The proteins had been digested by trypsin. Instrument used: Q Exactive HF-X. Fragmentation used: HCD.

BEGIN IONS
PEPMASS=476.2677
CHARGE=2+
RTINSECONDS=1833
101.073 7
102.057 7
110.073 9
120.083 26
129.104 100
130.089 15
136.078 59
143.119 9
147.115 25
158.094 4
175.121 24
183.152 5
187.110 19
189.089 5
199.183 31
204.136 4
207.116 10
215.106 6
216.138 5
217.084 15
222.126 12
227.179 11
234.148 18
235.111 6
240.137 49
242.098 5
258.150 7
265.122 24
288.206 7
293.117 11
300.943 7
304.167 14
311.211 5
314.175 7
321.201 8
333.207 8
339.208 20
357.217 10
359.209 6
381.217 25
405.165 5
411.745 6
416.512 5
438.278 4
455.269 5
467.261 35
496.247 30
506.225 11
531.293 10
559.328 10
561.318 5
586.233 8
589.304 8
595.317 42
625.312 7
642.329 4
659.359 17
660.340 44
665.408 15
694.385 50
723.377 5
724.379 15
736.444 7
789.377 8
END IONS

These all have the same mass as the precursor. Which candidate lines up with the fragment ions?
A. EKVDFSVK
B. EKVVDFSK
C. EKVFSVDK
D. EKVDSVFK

Final answer: B, EKVVDFSK. The number of matched b and y ions is 7 for A, 9 for B, 6 for C and 6 for D.

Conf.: very strong
Labelled peaks:
102.057  a1
120.083  F immonium
129.104  y1-18
130.089  y1-17
147.115  y1
216.138  y2-18
234.148  y2
240.137  b2-18
258.150  b2
314.175  int VVD
339.208  b3-18
357.217  b3
381.217  y3
411.745  y7^2+
438.278  b4-18
467.261  precursor-18^2+
496.247  y4
595.317  y5
694.385  y6